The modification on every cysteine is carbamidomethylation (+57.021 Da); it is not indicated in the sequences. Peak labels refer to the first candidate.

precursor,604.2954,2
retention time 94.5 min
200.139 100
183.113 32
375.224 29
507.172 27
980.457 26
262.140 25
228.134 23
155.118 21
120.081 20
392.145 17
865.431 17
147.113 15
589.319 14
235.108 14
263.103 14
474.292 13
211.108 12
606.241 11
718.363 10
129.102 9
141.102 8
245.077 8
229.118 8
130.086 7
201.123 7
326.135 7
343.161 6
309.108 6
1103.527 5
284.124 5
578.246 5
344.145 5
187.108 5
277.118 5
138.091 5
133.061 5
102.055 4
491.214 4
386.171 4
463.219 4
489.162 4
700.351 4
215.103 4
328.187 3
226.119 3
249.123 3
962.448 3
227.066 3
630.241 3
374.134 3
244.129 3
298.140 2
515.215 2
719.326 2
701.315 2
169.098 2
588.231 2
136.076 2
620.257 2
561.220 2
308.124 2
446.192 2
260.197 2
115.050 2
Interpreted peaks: 147.113 (y1 +K) | 262.140 (y2 +D) | 375.224 (y3 +L) | 474.292 (y4 +V) | 589.319 (y5 +D) | 718.363 (y6 +Q(+0.98)) | 865.431 (y7 +F) | 980.457 (y8 +D) | 228.134 (b2 +NL) | 343.161 (b3 +D) | 129.102 (y1-H2O) | 130.086 (y1-NH3) | 244.129 (y2-H2O) | 700.351 (y6-H2O) | 962.448 (y8-H2O) | 211.108 (b2-NH3) | 326.135 (b3-NH3) | 200.139 (a2) | 187.108 (int. DV-CO) | 201.123 (int. LD-CO) | 215.103 (int. DV) | 229.118 (int. LD) | 235.108 (int. DF-CO) | 245.077 (int. Q(+0.98)D) | 249.123 (int. FQ(+0.98)-CO) | 263.103 (int. DF) | 277.118 (int. FQ(+0.98)) | 328.187 (int. DVL) | 344.145 (int. Q(+0.98)DV) | 392.145 (int. DFQ(+0.98)) | 491.214 (int. FQ(+0.98)DV) | 507.172 (int. DFQ(+0.98)D) | 120.081 (Imm-F)
Top hit: NLDFQ(+0.98)DVLDK
Probability correct: 99%
Formula: C53H82N12O20
Monoisotopic mass: 1206.5768 Da
Matched intensity: 75%
Organism: Homo sapiens
Measured neutral mass: 1206.576 Da
Residues the ladder does not order: N1-L2

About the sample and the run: Source species: Homo sapiens. Recorded for this sample: material: T lymphocyte nuclei; extract: TiO2 phosphopeptide enrichment; silac mix: resting vs IL-2 stimulated 5 min. Proteolysis was carried out with trypsin. Fragment ions were generated by HCD.